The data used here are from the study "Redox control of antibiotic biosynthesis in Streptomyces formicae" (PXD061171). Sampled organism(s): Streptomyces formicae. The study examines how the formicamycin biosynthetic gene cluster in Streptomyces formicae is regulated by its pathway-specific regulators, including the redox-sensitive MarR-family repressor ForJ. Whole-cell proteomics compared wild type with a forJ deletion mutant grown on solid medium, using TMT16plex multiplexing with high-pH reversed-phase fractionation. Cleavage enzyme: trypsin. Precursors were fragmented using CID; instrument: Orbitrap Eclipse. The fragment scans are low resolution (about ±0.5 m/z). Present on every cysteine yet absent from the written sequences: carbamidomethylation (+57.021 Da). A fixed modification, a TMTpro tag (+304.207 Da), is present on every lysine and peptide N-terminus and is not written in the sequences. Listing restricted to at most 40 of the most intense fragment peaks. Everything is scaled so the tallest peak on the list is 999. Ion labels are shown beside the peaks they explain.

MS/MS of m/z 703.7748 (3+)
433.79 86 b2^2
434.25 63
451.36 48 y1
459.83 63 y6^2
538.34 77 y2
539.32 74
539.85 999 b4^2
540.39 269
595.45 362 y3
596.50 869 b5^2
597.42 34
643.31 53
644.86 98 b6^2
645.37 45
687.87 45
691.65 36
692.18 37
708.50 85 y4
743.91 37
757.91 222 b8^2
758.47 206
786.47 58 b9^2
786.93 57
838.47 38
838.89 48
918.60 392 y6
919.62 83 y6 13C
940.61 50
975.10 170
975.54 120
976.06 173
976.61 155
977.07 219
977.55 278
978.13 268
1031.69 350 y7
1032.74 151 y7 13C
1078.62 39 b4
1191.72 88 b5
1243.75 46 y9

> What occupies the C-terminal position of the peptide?
That is lysine (K).

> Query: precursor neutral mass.
(m/z − 1.00728) × 3 = 2108.303 Da.

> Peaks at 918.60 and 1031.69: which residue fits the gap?
That is a gap of 113.09, so it matches leucine or isoleucine (L/I) (residue mass 113.08).

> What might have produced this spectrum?
EKPDIPLIGSK
Confidence: almost certain
Not ruled out: none

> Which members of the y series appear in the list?
y1, y2, y3, y4, y6, y7 and y9.

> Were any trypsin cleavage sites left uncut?
It has none.

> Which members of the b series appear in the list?
b2, b4, b5, b6, b8 and b9.